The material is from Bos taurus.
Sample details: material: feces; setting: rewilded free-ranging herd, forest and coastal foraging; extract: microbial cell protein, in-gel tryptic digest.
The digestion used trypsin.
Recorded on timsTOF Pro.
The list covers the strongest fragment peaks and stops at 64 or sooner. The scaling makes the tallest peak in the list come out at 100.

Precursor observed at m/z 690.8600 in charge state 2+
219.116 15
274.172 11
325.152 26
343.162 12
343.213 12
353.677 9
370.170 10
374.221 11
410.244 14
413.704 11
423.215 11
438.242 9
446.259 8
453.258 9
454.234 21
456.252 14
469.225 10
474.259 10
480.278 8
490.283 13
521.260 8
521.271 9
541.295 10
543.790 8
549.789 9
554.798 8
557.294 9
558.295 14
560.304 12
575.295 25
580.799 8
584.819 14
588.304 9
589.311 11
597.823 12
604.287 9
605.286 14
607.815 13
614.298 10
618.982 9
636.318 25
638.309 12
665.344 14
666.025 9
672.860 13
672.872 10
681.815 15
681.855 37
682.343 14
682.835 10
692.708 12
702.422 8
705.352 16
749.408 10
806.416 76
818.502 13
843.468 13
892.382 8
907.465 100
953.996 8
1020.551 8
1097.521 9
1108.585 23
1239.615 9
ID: SVSSLTGLM[Oxidation]SNIR
Certainty: 99%
Other possibilities: none found
Molecular formula: C56H101N17O21S
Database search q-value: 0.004
Protein: BPI fold containing family A, member 2C (BSP30C, Q0PH99)
Measured neutral mass: 1379.705 Da
Specificity: one end was not made by the enzyme
Residues the ladder does not order: S1-V2, M9-R13
Peak assignments:
219.116 15 n/a
274.172 11 n/a
325.152 26 n/a
343.162 12 b4-H2O
343.213 12 n/a
353.677 9 n/a
370.170 10 n/a
374.221 11 n/a
410.244 14 n/a
413.704 11 n/a
423.215 11 n/a
438.242 9 n/a
446.259 8 a5
453.258 9 n/a
454.234 21 y8 2+
456.252 14 b5-H2O
469.225 10 n/a
474.259 10 b5
480.278 8 n/a
490.283 13 n/a
521.260 8 n/a
521.271 9 n/a
541.295 10 n/a
543.790 8 n/a
549.789 9 n/a
554.798 8 n/a
557.294 9 b6-H2O
558.295 14 n/a
560.304 12 n/a
575.295 25 b6
580.799 8 n/a
584.819 14 n/a
588.304 9 n/a
589.311 11 n/a
597.823 12 y11 2+
604.287 9 n/a
605.286 14 n/a
607.815 13 n/a
614.298 10 n/a
618.982 9 n/a
636.318 25 y5
638.309 12 n/a
665.344 14 n/a
666.025 9 n/a
672.860 13 n/a
672.872 10 n/a
681.815 15 n/a
681.855 37 precursor-H2O 2+
682.343 14 precursor-NH3 2+
682.835 10 n/a
692.708 12 n/a
702.422 8 n/a
705.352 16 n/a
749.408 10 y6
806.416 76 y7
818.502 13 n/a
843.468 13 y8-CH4SO
892.382 8 n/a
907.465 100 y8
953.996 8 n/a
1020.551 8 y9
1097.521 9 n/a
1108.585 23 n/a
1239.615 9 n/a